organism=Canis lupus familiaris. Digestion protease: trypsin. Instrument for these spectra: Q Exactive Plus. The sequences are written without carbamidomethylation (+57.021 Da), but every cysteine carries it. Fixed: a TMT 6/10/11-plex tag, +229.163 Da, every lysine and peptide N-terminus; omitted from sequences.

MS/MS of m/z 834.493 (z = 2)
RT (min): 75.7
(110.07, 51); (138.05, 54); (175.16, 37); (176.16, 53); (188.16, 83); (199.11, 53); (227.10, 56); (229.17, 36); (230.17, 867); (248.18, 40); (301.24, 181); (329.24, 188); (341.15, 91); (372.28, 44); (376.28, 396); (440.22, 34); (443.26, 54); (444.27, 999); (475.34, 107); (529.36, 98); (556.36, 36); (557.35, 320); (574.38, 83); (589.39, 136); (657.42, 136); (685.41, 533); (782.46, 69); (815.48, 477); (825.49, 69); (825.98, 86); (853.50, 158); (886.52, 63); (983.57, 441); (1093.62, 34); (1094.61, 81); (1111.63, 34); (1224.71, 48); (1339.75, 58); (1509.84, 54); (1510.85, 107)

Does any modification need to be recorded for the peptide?
None.

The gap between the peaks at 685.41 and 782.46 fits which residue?
The gap comes to 97.05. The residue that fits is proline (P), residue mass 97.05.

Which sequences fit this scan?
VDIQPAPENVK (confidence 0.99)

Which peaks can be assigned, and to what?
b2 at 444.27; cleaved tag at 230.17; b4 at 685.41; y5 at 815.48; y7 at 983.57; y1 at 376.28; b3 at 557.35; b1 at 329.24; a1 at 301.24; b6 at 853.50; y3 at 589.39; a4 at 657.42; y2 at 475.34; a3 at 529.36; internal PEN at 341.15; precursor-17(2+) at 825.98; y8-17 at 1094.61; b5 at 782.46; y6 at 886.52; y10 at 1339.75; internal PE at 227.10; internal PE-28 at 199.11; y9 at 1224.71; internal PENV at 440.22; y8-18 at 1093.62; y8 at 1111.63

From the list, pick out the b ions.
b1, b2, b3, b4, b5 and b6.

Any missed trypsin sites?
Missed sites: 0.

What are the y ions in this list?
y1, y2, y3, y5, y6, y7, y8, y9 and y10.